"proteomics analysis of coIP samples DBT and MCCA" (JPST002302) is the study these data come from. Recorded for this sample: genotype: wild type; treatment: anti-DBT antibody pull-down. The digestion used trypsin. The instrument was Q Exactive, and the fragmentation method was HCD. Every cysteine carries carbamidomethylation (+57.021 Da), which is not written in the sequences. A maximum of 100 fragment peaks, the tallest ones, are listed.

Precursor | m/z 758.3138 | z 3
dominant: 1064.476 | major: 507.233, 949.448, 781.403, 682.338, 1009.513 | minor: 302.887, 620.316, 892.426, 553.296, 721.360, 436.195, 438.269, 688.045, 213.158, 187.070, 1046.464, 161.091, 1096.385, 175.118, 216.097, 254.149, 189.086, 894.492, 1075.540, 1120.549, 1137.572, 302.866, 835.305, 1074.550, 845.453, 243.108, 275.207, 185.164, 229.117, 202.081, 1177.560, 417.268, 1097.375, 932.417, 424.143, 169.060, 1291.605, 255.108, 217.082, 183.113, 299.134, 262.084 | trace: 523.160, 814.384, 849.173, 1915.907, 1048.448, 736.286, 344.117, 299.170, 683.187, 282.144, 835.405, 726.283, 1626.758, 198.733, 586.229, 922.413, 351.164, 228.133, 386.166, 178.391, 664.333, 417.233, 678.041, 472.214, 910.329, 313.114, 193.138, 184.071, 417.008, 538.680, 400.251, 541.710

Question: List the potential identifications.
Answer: EGICGSCAM[+15.9949]NIN[+0.9840]GGNTLACTR
Confidence: 99%

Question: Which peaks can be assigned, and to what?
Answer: 169.060 = b2-H2O; 175.118 = y1; 187.070 = b2; 216.097 = NT internal; 228.133 = NI internal; 229.117 = IN[+0.9840] internal; 262.084 = M[+15.9949]N internal; 282.144 = b3-H2O; 344.117 = N[+0.9840]GGN internal; 436.195 = y3; 507.233 = y4; 586.229 = b6-H2O; 620.316 = y5; 721.360 = y6; 835.305 = b8; 835.405 = y7; 892.426 = y8; 932.417 = y9-NH3; 949.448 = y9; 1046.464 = y10-H2O; 1064.476 = y10; 1096.385 = b10; 1177.560 = y11; 1291.605 = y12